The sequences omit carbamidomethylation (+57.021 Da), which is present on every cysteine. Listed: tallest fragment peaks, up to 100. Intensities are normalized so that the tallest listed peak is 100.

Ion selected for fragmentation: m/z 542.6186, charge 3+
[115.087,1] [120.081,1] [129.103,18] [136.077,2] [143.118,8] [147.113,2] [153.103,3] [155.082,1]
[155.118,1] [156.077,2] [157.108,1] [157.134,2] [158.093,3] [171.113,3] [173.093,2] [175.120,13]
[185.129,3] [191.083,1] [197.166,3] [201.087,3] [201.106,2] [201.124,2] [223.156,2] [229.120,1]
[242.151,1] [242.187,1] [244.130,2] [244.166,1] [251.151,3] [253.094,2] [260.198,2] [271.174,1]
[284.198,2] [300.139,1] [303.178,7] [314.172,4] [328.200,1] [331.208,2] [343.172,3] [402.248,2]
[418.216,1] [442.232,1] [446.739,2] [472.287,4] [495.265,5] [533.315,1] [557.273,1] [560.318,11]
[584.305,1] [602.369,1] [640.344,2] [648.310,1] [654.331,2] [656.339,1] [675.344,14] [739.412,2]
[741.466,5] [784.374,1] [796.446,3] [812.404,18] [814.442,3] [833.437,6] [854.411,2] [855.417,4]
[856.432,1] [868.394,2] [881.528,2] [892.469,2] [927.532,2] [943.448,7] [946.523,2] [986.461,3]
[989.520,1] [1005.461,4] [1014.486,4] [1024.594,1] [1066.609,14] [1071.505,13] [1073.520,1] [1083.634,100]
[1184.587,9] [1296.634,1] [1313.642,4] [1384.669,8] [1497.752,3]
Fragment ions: [(175.120, "y1 +R"), (331.208, "y3 +GV"), (402.248, "y4 +A"), (560.318, "y6 +SA"), (675.344, "y7 +D"), (812.404, "y8 +H"), (943.448, "y9 +M"), (1014.486, "y10 +A"), (1071.505, "y11 +G"), (1184.587, "y12 +L"), (1313.642, "y13 +E"), (1384.669, "y14 +A"), (1497.752, "y15 +L"), (242.187, "b2 +KL"), (157.108, "y1-H2O"), (158.093, "y1-NH3"), (648.310, "y13-H2O++"), (796.446, "b8-H2O"), (242.151, "internal LGA"), (314.172, "internal LAE")]
Best candidate: KLAELGAMHDSAAGVR, firm
Modified residues: none
Molecular formula: C68H116N22O22S
Monoisotopic mass: 1624.8355 Da
Precursor error: -1.0 ppm
Share of listed intensity explained: 31%
Bonds covered: 13 of 15
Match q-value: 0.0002
Protein's organism: Streptomyces rimosus
Order taken from the database: S11-A12, G14-V15

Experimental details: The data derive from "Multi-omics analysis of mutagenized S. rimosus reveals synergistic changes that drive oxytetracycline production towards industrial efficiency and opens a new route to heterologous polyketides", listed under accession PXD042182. The sample analysed here came from Streptomyces rimosus subsp. rimosus. Conditions of this sample: material: cells. Cleavage enzyme: trypsin. The peptides were measured on Q Exactive HF. Multiply charged fragments may be listed at their singly charged m/z, since the data were charge-deconvoluted.